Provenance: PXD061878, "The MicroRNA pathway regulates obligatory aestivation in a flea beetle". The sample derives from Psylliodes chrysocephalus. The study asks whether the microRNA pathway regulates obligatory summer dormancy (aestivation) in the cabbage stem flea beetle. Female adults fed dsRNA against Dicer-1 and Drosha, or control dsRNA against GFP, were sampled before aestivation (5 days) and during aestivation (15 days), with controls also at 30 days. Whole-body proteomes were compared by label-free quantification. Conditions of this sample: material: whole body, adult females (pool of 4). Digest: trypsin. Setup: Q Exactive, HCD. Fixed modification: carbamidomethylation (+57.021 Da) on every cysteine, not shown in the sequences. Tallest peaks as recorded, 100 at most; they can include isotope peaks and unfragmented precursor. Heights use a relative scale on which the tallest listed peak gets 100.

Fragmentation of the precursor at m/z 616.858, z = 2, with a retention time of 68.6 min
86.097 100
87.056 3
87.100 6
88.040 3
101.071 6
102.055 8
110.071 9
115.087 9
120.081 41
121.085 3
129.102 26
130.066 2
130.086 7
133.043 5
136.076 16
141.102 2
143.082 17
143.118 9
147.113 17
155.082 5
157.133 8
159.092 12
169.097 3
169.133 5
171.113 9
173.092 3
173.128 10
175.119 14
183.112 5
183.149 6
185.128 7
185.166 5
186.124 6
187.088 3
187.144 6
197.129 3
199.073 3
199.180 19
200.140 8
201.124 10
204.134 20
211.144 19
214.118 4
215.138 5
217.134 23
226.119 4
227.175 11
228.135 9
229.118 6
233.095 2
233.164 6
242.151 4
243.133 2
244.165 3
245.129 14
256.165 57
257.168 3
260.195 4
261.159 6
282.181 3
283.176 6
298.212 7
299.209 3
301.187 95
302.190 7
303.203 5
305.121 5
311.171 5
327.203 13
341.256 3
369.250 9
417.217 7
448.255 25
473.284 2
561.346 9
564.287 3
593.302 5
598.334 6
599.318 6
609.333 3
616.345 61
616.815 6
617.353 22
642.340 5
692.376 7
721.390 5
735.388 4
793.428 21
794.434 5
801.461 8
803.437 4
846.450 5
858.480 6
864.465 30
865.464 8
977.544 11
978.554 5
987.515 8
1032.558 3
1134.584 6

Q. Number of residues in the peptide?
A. Its length is 12 residues.

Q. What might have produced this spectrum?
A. AALLATMLFPGK
Reliability: firm

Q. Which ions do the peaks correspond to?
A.
86.10 imm. L/I
301.19 y(3)
256.17 b(3)
120.08 imm. F
864.47 y(8)
129.10 y(1)-H2O
448.26 y(4)
217.13 FP-CO internal
793.43 y(7)
204.13 y(2)
199.18 LL-CO internal
143.08 b(2)
147.11 y(1)
245.13 FP internal
977.54 y(9)
227.18 LL internal
369.25 b(4)
115.09 a(2)
561.35 y(5)
865.46 y(8) isotope
157.13 AL-CO internal
298.21 ALL internal
692.38 y(6)
185.13 AL internal
130.09 y(1)-NH3
302.19 y(3) isotope
417.22 LATM internal
283.18 y(3)-H2O
233.16 LF-CO internal
186.12 y(2)-H2O
87.10 imm. L/I isotope
261.16 LF internal
846.45 y(8)-H2O
978.55 y(9) isotope
794.43 y(7) isotope
155.08 PG internal
173.09 AT internal
257.17 b(3) isotope
341.26 a(4)
121.09 imm. F isotope
233.10 TM internal

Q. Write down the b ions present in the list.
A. b2, b3 and b4.

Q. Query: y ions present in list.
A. y1, y2, y3, y4, y5, y6, y7, y8 and y9.

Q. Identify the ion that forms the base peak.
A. It is imm. L/I at m/z 86.097: the immonium ion of leucine or isoleucine.